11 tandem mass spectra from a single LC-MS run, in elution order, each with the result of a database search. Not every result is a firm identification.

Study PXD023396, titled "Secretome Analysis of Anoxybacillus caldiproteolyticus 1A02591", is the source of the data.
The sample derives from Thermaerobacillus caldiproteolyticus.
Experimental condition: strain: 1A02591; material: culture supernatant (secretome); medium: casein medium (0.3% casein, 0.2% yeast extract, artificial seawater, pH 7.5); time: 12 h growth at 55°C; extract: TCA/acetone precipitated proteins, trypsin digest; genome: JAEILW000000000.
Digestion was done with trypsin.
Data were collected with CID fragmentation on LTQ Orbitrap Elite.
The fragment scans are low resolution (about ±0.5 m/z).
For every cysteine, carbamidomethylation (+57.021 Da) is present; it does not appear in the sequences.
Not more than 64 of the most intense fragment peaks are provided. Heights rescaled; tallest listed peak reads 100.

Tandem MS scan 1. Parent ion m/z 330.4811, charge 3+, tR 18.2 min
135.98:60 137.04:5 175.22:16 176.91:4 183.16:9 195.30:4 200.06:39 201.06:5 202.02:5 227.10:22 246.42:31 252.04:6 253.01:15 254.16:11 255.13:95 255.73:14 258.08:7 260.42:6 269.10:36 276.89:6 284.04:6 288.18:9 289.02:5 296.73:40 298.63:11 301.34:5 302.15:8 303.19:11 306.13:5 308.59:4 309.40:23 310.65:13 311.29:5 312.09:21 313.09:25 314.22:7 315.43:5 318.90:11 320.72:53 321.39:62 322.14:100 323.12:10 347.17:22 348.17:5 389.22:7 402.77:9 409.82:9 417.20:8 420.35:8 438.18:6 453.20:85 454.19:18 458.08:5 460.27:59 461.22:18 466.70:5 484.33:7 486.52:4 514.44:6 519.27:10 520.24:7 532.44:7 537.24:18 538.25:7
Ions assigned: 175.22 (y1 +R), 306.13 (y2 +M), 453.20 (y3 +M[+15.9949]), 409.82 (y6++ +HEV), 438.18 (b4), 537.24 (b5 +V), 269.10 (b5++), 288.18 (y2-H2O), 454.19 (y3 isotope), 538.25 (b5 isotope)
Proposed sequence: GNHEVM[+15.9949]MR (0.65); or GNHEVMM[+15.9949]R (0.35)
Precursor neutral mass: 988.421 Da

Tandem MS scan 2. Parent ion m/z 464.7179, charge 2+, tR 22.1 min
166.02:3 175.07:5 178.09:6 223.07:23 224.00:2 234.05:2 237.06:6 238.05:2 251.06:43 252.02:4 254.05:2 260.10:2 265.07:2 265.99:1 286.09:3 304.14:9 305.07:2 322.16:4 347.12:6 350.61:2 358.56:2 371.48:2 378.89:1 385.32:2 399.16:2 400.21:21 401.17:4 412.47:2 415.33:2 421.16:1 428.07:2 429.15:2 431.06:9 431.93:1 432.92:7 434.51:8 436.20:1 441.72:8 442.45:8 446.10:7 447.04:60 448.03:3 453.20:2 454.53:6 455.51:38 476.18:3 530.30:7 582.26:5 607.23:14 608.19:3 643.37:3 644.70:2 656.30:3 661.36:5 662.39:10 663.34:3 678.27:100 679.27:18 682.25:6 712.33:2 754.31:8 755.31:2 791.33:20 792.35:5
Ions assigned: 175.07 (y1 +R), 347.12 (y3 +GD), 476.18 (y4 +E), 607.23 (y5 +M), 678.27 (y6 +A), 791.33 (y7 +L), 251.06 (b2 +HL), 322.16 (b3 +A), 453.20 (b4 +M), 582.26 (b5 +E), 754.31 (b7 +GD), 304.14 (b3-H2O), 223.07 (a2), 455.51 (p-H2O++), 608.19 (y5 isotope), 679.27 (y6 isotope), 755.31 (b7 isotope), 792.35 (y7 isotope)
Proposed sequence: HLAMEGDR (0.99)
Modifications: none
Formula: C37H61N13O13S
Explained intensity: 56%
Precursor neutral mass: 927.421 Da

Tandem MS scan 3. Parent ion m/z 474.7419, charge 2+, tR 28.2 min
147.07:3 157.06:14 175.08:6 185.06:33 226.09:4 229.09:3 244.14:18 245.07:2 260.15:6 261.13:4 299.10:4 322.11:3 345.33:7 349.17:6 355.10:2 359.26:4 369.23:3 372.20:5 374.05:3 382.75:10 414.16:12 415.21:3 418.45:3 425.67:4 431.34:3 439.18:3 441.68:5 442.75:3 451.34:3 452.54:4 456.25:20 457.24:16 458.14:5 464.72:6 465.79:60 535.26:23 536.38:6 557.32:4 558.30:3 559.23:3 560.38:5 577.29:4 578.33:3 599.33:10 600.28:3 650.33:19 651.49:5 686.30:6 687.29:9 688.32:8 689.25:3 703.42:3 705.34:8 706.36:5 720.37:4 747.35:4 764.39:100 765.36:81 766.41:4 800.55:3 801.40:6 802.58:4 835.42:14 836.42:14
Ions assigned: 147.07 (y1 +K), 244.14 (y2 +P), 372.20 (y3 +Q), 535.26 (y4 +Y), 650.33 (y5 +D), 764.39 (y6 +N), 382.75 (y6++), 835.42 (y7 +A), 185.06 (b2 +LA), 299.10 (b3 +N), 414.16 (b4 +D), 577.29 (b5 +Y), 705.34 (b6 +Q), 747.35 (y6-NH3), 559.23 (b5-H2O), 687.29 (b6-H2O), 157.06 (a2), 465.79 (p-H2O++), 415.21 (b4 isotope), 536.38 (y4 isotope), 651.49 (y5 isotope), 706.36 (b6 isotope)
Proposed sequence: LANDYQPK (0.99)
Modifications: none
Formula: C42H65N11O14
Explained intensity: 56%
Precursor neutral mass: 947.469 Da

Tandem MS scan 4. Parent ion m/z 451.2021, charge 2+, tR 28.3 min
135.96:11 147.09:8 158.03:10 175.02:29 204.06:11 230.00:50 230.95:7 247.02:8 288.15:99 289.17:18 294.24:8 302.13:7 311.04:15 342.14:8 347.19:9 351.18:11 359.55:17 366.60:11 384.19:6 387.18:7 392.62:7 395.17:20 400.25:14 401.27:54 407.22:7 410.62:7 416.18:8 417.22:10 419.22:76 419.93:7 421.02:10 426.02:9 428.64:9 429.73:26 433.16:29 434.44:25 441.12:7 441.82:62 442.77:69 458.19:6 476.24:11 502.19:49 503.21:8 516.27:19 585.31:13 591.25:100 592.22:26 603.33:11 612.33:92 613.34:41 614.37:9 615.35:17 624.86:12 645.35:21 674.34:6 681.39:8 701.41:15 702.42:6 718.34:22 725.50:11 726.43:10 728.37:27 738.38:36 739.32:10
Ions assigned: 147.09 (y1 +K), 347.19 (y3 +SL), 476.24 (y4 +E), 591.25 (y5 +D), 738.38 (y6 +M[+15.9949]), 311.04 (b2 +YM[+15.9949]), 426.02 (b3 +D), 458.19 (y4-H2O), 441.82 (p-H2O++), 592.22 (y5 isotope), 739.32 (y6 isotope)
Proposed sequence: YM[+15.9949]DESLK (0.95)
Modifications: oxidation on M2
Formula: C38H60N8O15S
Explained intensity: 21%
Precursor neutral mass: 900.390 Da

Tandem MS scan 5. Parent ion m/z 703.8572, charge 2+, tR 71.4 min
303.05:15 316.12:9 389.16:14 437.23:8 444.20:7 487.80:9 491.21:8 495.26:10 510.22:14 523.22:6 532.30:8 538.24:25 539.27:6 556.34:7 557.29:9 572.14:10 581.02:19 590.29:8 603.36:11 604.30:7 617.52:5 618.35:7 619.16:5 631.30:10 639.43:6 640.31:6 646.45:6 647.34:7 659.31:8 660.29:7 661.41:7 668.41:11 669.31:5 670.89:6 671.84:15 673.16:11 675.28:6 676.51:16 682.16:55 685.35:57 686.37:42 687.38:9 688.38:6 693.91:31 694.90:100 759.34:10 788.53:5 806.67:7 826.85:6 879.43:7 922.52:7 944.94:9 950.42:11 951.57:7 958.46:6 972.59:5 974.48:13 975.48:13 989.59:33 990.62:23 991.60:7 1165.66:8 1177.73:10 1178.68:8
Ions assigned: 759.34 (y6), 922.52 (y7 +Y), 1165.66 (y9 +DQ), 975.48 (b8), 631.30 (b5-NH3), 958.46 (b8-NH3), 694.90 (p-H2O++)
Proposed sequence: QIDQYAQQWVK (0.98)
Modifications: none
Formula: C64H95N17O19
Explained intensity: 18%
Precursor neutral mass: 1405.700 Da

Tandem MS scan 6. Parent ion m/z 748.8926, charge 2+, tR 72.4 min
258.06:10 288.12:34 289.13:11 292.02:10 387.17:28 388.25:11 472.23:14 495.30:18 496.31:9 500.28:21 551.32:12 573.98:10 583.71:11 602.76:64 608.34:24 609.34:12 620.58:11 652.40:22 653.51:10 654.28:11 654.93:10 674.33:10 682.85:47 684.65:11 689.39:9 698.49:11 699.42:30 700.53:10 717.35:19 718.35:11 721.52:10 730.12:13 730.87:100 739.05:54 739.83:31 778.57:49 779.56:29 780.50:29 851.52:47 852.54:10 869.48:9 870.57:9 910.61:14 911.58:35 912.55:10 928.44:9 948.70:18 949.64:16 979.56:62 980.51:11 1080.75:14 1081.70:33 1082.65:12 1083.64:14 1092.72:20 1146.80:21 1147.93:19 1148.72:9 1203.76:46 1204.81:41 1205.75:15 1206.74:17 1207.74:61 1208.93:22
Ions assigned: 551.32 (y4), 652.40 (y5 +T), 780.50 (y6 +Q), 851.52 (y7 +A), 979.56 (y8 +Q), 1092.72 (y9 +I), 620.58 (y10++ +F), 684.65 (y11++ +Q), 258.06 (b2 +EQ), 717.35 (b6), 387.17 (b3-H2O), 500.28 (b4-H2O), 699.42 (b6-H2O), 928.44 (b8-H2O), 689.39 (a6), 653.51 (y5 isotope), 700.53 (b6-H2O isotope), 718.35 (b6 isotope), 852.54 (y7 isotope), 980.51 (y8 isotope)
Proposed sequence: EQFIQAQTYLQK (0.99)
Modifications: none
Formula: C68H105N17O21
Explained intensity: 27%
Precursor neutral mass: 1495.771 Da

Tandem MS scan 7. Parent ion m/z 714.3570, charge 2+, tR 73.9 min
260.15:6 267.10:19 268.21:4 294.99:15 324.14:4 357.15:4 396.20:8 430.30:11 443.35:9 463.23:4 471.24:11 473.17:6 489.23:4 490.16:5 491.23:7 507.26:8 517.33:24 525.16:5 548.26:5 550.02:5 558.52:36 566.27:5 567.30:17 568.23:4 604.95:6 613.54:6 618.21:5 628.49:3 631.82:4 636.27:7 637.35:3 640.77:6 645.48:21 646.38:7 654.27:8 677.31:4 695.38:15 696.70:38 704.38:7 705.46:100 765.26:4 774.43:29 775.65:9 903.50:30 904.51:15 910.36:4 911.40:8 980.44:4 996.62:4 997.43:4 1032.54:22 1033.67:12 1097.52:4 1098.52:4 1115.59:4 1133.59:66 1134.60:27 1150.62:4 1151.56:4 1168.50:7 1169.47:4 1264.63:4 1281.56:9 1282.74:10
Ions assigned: 260.15 (y2 +IK), 430.30 (y4 +GL), 517.33 (y5 +S), 645.48 (y6 +Q), 774.43 (y7 +E), 903.50 (y8 +E), 1032.54 (y9 +E), 1133.59 (y10 +T), 567.30 (y10++), 294.99 (b2 +FF), 396.20 (b3 +T), 525.16 (b4 +E), 654.27 (b5 +E), 911.40 (b7 +EQ), 1168.50 (b10 +SGL), 1281.56 (b11 +I), 443.35 (y8-H2O++), 1115.59 (y10-H2O), 558.52 (y10-H2O++), 507.26 (b4-H2O), 636.27 (b5-H2O), 765.26 (b6-H2O), 980.44 (b8-H2O), 1150.62 (b10-H2O), 1264.63 (b11-NH3), 267.10 (a2), 705.46 (p-H2O++), 637.35 (b5-H2O isotope), 646.38 (y6 isotope), 904.51 (y8 isotope), 1033.67 (y9 isotope), 1134.60 (y10 isotope), 1169.47 (b10 isotope)
Proposed sequence: FFTEEEQSGLIK (0.99)
Modifications: none
Formula: C65H98N14O22
Explained intensity: 73%
Precursor neutral mass: 1426.699 Da

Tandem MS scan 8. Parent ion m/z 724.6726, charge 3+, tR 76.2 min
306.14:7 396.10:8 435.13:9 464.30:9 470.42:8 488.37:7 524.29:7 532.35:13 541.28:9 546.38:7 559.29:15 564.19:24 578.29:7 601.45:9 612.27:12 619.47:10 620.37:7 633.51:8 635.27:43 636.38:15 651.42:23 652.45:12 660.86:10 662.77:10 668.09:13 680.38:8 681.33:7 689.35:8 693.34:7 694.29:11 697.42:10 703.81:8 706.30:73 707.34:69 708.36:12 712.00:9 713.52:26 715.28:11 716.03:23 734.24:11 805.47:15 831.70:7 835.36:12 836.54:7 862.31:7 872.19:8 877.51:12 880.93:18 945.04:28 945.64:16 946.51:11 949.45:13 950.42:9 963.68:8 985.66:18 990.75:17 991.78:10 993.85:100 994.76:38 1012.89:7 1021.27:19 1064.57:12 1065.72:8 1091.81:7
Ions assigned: 306.14 (y2 +MR), 435.13 (y3 +E), 564.19 (y4 +E), 635.27 (y5 +A), 706.30 (y6 +A), 835.36 (y7 +E), 949.45 (y8 +N), 945.04 (y16++), 993.85 (y17++ +P), 612.27 (b10++), 689.35 (y6-NH3), 636.38 (y5 isotope), 836.54 (y7 isotope), 950.42 (y8 isotope)
Proposed sequence: WPEVRPELTDNEAAEEMR (0.99)
Modifications: none
Formula: C92H142N26O33S
Explained intensity: 36%
Precursor neutral mass: 2170.996 Da

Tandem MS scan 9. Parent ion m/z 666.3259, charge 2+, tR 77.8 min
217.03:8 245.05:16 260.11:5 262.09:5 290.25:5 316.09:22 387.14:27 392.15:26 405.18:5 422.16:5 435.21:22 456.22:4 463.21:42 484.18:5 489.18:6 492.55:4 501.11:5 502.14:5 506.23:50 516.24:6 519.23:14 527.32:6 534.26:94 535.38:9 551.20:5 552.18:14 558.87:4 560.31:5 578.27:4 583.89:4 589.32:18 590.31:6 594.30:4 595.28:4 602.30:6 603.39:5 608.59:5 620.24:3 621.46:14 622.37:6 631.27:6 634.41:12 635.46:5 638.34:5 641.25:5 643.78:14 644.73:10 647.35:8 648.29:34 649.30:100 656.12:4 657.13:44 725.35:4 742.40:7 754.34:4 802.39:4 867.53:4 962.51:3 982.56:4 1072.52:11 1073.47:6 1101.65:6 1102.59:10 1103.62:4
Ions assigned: 260.11 (y2 +IK), 641.25 (y5 +HED), 754.34 (y6 +L), 867.53 (y7 +L), 982.56 (y8 +D), 527.32 (y9++ +A), 578.27 (b5), 1072.52 (b9), 560.31 (b5-H2O), 657.13 (p-H2O++), 1073.47 (b9 isotope)
Proposed sequence: DYADLLHEDIK (0.90)
Modifications: none
Formula: C59H90N14O21
Explained intensity: 12%
Precursor neutral mass: 1330.637 Da

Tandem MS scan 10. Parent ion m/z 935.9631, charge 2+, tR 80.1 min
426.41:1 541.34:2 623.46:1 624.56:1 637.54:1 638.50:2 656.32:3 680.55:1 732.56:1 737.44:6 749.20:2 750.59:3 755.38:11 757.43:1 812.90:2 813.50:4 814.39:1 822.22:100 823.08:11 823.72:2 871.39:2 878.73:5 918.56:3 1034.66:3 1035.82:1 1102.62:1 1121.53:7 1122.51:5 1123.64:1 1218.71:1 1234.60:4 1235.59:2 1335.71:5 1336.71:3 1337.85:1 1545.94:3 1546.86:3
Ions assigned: 541.34 (y5), 656.32 (y6 +D), 757.43 (y7 +T), 871.39 (y8 +N), 1034.66 (y9 +Y), 1121.53 (y10 +S), 1234.60 (y11 +L), 1335.71 (y12 +T), 1545.94 (y14 +PI), 822.22 (y15++ +P), 878.73 (y16++ +L), 750.59 (b7), 638.50 (y6-H2O), 1035.82 (y9 isotope), 1122.51 (y10 isotope), 1235.59 (y11 isotope), 1336.71 (y12 isotope), 1546.86 (y14 isotope)
Proposed sequence: DLPPITLSYNTDDAHAK (0.99)
Modifications: none
Formula: C82H127N21O29
Explained intensity: 74%
Precursor neutral mass: 1869.912 Da

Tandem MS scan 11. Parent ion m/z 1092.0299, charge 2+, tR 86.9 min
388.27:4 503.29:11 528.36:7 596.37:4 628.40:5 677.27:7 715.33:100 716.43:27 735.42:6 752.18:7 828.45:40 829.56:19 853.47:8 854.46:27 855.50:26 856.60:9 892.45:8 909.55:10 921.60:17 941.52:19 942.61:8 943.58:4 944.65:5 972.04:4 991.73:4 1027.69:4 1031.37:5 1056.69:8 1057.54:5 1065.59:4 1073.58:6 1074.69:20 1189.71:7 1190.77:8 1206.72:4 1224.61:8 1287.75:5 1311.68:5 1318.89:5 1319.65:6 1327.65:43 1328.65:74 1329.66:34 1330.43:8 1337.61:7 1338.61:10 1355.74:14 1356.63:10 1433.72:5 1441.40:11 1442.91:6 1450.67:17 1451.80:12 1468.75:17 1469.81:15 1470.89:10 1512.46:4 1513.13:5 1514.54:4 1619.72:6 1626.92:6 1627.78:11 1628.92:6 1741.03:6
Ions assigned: 388.27 (y4), 503.29 (y5 +D), 715.33 (y7 +PD), 828.45 (y8 +I), 941.52 (y9 +I), 1189.71 (y11 +TF), 1355.74 (b12), 1468.75 (b13 +I), 1224.61 (b11-H2O), 1337.61 (b12-H2O), 1450.67 (b13-H2O), 1327.65 (a12), 716.43 (y7 isotope), 829.56 (y8 isotope), 942.61 (y9 isotope), 1356.63 (b12 isotope), 1451.80 (b13-H2O isotope), 1469.81 (b13 isotope)
Proposed sequence: TLATEEGYETFIIPDDVGGR (0.90)
Modifications: none
Formula: C96H147N23O35
Explained intensity: 46%
Precursor neutral mass: 2182.045 Da